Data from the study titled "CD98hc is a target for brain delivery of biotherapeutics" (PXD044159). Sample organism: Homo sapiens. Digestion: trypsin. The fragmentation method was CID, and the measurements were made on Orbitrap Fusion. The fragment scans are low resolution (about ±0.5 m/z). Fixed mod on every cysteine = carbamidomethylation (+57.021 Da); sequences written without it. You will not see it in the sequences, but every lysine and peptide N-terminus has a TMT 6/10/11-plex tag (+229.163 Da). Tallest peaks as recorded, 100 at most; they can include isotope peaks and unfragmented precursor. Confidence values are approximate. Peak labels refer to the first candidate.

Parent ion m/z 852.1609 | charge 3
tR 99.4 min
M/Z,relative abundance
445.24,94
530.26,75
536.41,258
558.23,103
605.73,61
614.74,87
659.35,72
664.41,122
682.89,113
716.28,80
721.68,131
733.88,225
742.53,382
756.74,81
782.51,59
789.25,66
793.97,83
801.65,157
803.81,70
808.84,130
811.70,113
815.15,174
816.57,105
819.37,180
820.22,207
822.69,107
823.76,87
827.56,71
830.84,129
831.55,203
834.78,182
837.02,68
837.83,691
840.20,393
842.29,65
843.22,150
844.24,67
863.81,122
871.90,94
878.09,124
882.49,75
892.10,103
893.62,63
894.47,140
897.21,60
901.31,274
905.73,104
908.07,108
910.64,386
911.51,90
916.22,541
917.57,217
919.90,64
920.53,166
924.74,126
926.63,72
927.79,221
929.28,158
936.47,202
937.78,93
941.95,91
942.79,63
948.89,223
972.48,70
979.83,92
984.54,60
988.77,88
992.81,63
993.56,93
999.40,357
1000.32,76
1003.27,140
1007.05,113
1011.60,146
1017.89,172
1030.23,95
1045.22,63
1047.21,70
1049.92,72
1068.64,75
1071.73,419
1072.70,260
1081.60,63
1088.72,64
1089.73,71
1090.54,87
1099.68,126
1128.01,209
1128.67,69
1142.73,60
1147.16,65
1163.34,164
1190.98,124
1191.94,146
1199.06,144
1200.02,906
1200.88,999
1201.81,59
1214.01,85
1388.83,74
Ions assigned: y8+ = 1071.73 | y10++ +HR = 682.89 | y12++ +YT = 815.15 | y13++ +L = 871.90 | y14++ +P = 920.53 | y15++ +G = 948.89 | y16++ +T = 999.40 | y19++ +GSI = 1128.01 | b3+ +AGS = 445.24 | b4+ +I = 558.23 | b5+ +T = 659.35 | b6+ +G = 716.28 | b8+ +PL = 926.63 | b9+ +Y = 1089.73 | b11++ +TH = 664.41 | b12++ +R = 742.53 | b17++ = 1003.27 | y8+ iso1 = 1072.70
Assignment: AGSITGPLYTHRPPITISSK
Posterior probability: 99%
Other possibilities: n/a
Share of listed intensity explained: 20%; Bonds covered: 12 of 19; Protein: Neurofilament medium polypeptide (NEFM, P07197); Location: 416-435; Species: Homo sapiens; Precursor neutral mass: 2553.461 Da; Cleavage: one end was not made by the enzyme